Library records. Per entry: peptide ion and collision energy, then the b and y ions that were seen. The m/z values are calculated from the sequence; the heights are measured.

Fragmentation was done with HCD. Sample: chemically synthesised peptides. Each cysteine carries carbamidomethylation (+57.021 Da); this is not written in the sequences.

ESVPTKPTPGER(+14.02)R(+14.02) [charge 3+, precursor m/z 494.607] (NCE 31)
  583.836 [100] y10++
  420.738 [21] y7++
  535.309 [15] y9++
  484.785 [11] y8++
  217.082 [9] b2+
  633.370 [4] y11++
  189.135 [3] y1+
  840.469 [3] y7+
  180.129 [2] y2++
  321.688 [2] y5++
  359.251 [2] y2+
  676.886 [2] y12++
  642.368 [1] y5+

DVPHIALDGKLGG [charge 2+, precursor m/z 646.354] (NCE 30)
  539.306 [100] y11++
  730.409 [23] y8+
  843.493 [16] y9+
  449.214 [14] b4+
  490.780 [11] y10++
  562.298 [10] b5+
  580.327 [10] b11++
  431.261 [9] y5+
  659.372 [9] y7+
  246.145 [8] y3+
  861.446 [8] b8+
  1077.605 [8] y11+
  215.103 [6] b2+
  546.288 [6] y6+
  633.336 [6] b6+
  980.552 [6] y10+
  918.468 [5] b9+
  588.840 [4] y12++
  746.420 [4] b7+
  1046.563 [4] b10+
  312.155 [3] b3+

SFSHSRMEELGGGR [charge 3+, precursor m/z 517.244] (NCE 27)
  658.312 [100] y12++
  614.796 [30] y11++
  546.267 [29] y10++
  346.183 [15] y4+
  235.108 [13] b2+
  459.267 [8] y5+
  602.774 [7] b10++
  481.711 [6] b8++
  588.310 [6] y6+
  502.751 [5] y9++
  351.670 [4] b6++
  731.846 [3] y13++
  289.162 [2] y3+
  322.140 [2] b3+
  459.199 [2] b4+
  717.353 [2] y7+
  1091.458 [2] b9+

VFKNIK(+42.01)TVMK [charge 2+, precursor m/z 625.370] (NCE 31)
  1003.597 [100] y8+
  875.502 [99] y7+
  502.302 [82] y8++
  147.113 [49] y1+
  575.836 [41] y9++
  648.375 [35] y5+
  761.459 [24] y6+
  278.153 [20] y2+
  478.269 [17] y4+
  247.144 [15] b2+
  489.282 [14] b4+
  375.239 [5] b3+
  1150.665 [5] y9+

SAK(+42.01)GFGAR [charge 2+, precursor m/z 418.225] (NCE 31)
  507.267 [100] y5+
  677.373 [44] y6+
  339.190 [20] y6++
  450.246 [16] y4+
  329.182 [15] b3+
  159.076 [12] b2+
  303.178 [10] y3+
  175.119 [7] y1+
  748.410 [2] y7+
  374.709 [1] y7++

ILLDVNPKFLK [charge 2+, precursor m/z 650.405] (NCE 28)
  1073.635 [100] y9+
  227.175 [69] b2+
  960.551 [59] y8+
  537.321 [56] y9++
  593.863 [33] y10++
  845.524 [20] y7+
  746.456 [17] y6+
  632.413 [14] y5+
  407.265 [12] y3+
  1186.719 [12] y10+
  147.113 [11] y1+
  1153.698 [11] b10+
  455.286 [9] b4+
  1040.614 [9] b9+
  554.355 [8] b5+
  260.197 [6] y2+
  423.266 [6] y7++

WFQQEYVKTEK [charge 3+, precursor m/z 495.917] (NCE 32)
  147.113 [100] y1+
  505.298 [69] y4+
  377.203 [59] y3+
  650.333 [57] y10++
  604.366 [50] y5+
  767.430 [46] y6+
  1024.531 [35] y8+
  896.472 [31] y7+
  334.155 [15] b2+
  384.219 [15] y6++
  512.769 [13] y8++
  576.798 [13] y9++
  462.214 [11] b3+
  253.153 [4] y4++
  302.687 [4] y5++
  605.798 [4] b9++
  670.320 [4] b10++
  719.315 [4] b5+
  448.740 [2] y7++

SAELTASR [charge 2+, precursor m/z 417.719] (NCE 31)
  434.236 [100] y4+
  547.320 [86] y5+
  676.362 [86] y6+
  159.076 [79] b2+
  288.119 [31] b3+
  333.188 [31] y3+
  175.119 [28] y1+
  262.151 [17] y2+
  217.622 [6] y4++
  401.203 [5] b4+
  747.400 [5] y7+
  274.164 [2] y5++

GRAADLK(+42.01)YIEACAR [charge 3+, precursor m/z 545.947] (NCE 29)
  606.266 [100] y5+
  882.414 [71] y7+
  719.350 [66] y6+
  754.421 [62] b7+
  477.224 [44] y4+
  917.484 [41] b8+
  377.714 [27] b7++
  471.231 [18] b5+
  584.315 [13] b6+
  459.246 [12] b8++
  406.187 [11] y3+
  360.179 [6] y6++
  175.119 [5] y1+
  246.156 [4] y2+
  1030.568 [4] b9+
  441.711 [2] y7++
  515.788 [2] b9++
  526.763 [2] y8++
  1052.519 [2] y8+